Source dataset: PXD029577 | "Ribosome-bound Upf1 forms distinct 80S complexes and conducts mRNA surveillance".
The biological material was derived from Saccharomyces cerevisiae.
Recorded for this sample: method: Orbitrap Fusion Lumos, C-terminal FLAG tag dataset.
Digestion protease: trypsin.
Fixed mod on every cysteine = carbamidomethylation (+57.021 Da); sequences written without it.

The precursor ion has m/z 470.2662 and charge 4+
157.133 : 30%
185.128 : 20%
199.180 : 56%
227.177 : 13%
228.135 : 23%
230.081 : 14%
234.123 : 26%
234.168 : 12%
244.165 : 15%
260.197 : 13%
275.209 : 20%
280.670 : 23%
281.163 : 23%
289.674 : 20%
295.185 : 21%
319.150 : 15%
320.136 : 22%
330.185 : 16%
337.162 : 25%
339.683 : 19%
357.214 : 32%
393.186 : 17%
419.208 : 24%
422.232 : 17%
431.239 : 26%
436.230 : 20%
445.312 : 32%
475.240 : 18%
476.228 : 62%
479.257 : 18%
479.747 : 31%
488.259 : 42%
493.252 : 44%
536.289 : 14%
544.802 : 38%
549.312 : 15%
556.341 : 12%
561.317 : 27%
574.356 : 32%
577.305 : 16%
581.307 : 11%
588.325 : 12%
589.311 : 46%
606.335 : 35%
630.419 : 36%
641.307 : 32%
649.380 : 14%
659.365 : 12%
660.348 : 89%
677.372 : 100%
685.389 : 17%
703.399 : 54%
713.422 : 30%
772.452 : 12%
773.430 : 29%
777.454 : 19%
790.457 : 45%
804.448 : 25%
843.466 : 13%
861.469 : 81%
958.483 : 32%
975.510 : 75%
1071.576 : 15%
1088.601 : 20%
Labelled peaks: 275.209 [y(2)]; 445.312 [y(4)]; 574.356 [y(5)]; 703.399 [y(6)]; 804.448 [y(7)]; 861.469 [y(8)]; 431.239 [y(8)^2]; 975.510 [y(9)]; 488.259 [y(9)^2]; 1088.601 [y(10)]; 544.802 [y(10)^2]; 337.162 [b(3)]; 436.230 [b(4)]; 493.252 [b(5)]; 606.335 [b(6)]; 677.372 [b(7)]; 790.457 [b(8)]; 588.325 [b(12)^2]; 556.341 [y(5)-18]; 685.389 [y(6)-18]; 422.232 [y(8)-18^2]; 958.483 [y(9)-17]; 479.257 [y(9)-18^2]; 479.747 [y(9)-17^2]; 1071.576 [y(10)-17]; 536.289 [y(10)-17^2]; 319.150 [b(3)-18]; 320.136 [b(3)-17]; 419.208 [b(4)-17]; 475.240 [b(5)-18]; 476.228 [b(5)-17]; 589.311 [b(6)-17]; 659.365 [b(7)-18]; 660.348 [b(7)-17]; 330.185 [b(7)-18^2]; 772.452 [b(8)-18]; 773.430 [b(8)-17]; 649.380 [a(7)]; 157.133 [int IA-28]; 185.128 [int IA]; 199.180 [int LL-28]; 227.177 [int LL]; 228.135 [int LN]
Putative peptide: QAHVGIALLNGTEEGLKK (0.99)
Modifications: none; Chemical formula: C82H140N24O26; Theoretical neutral mass: 1877.0371 Da; Intensity explained: 76%; From protein: Endoplasmic reticulum transmembrane helix translocase (SPF1, P39986); Residues: 826-843; Observed mass: 1877.036 Da; Stretches of unproven order: Q1-H3, G15-L16